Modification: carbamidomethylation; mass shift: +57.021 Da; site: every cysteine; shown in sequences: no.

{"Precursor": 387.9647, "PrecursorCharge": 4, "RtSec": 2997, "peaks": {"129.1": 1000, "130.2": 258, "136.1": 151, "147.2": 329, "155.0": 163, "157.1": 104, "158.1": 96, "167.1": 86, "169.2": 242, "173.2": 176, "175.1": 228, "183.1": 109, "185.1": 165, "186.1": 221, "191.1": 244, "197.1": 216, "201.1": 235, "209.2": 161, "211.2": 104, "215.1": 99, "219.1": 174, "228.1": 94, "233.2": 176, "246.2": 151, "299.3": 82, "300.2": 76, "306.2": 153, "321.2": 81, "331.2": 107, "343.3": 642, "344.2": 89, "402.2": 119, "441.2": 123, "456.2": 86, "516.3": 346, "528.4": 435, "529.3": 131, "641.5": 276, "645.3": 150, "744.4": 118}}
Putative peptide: MKETAEAFLGKPVK (prob. 99%)
Mods: none
Elemental formula: C70H117N17O20S
Theoretical neutral mass: 1547.8382 Da
Explained intensity: 40%
Bonds covered: 6 of 13
From protein: Uncharacterized protein (AB1Y20_014575, A0AB34IES0)
Position in protein: 147-160
Taxon: Prymnesium parvum
Labelled peaks:
m/z 129.1: y1-H2O
m/z 147.2: y1
m/z 246.2: y2
m/z 321.2: y6^2
m/z 343.3: y3
m/z 528.4: y5
m/z 529.3: y5 M+1
m/z 641.5: y6
m/z 645.3: y12^2

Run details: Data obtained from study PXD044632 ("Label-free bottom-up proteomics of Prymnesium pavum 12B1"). Species of origin: Prymnesium parvum. The sample: strain: 12B1; material: lyophilized cell pellet; extract: tryptic peptides (urea/SDS lysate). Digestion of the proteins employed trypsin. Instrument: Orbitrap Fusion; fragmentation: HCD. Expect fragment mass errors of up to 0.5 m/z.